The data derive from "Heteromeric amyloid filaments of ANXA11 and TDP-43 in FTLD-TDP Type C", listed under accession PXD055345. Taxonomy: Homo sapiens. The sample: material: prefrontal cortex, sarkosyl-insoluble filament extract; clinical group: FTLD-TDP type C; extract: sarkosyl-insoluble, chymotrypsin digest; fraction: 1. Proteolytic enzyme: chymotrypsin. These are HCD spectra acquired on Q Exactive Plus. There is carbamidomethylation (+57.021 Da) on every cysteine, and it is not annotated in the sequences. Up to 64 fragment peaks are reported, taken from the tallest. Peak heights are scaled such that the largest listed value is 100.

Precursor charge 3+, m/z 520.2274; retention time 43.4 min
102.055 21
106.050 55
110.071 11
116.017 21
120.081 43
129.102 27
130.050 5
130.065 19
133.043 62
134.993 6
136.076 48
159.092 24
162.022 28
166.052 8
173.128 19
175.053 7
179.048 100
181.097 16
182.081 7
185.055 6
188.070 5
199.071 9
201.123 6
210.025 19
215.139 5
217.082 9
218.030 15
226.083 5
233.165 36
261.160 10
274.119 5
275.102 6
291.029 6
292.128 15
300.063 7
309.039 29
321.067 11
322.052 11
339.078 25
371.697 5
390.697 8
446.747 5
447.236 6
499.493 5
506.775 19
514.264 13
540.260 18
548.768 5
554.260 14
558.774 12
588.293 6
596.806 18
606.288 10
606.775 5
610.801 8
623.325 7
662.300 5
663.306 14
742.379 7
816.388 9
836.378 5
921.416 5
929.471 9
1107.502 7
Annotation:
179.048 y1 +C
339.078 y2 +C
292.128 b2 +YQ
921.416 b7
1107.502 b8 +W
554.260 b8^2
610.801 b9^2 +I
321.067 y2-H2O
274.119 b2-H2O
275.102 b2-NH3
102.055 immonium E
133.043 immonium C(cam)
136.076 immonium Y
159.092 immonium W
Top hit: YQKKEEDWICC
Confidence in the match: almost certain
PTMs: only the fixed ones; Formula: C67H99N17O22S2; Monoisotopic mass: 1557.6592 Da; Precursor error: +0.7 ppm; Share of listed intensity explained: 36%; Bond coverage: 5 of 10; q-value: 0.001; Order not shown by the fragments: Y1-Q2, K3-D7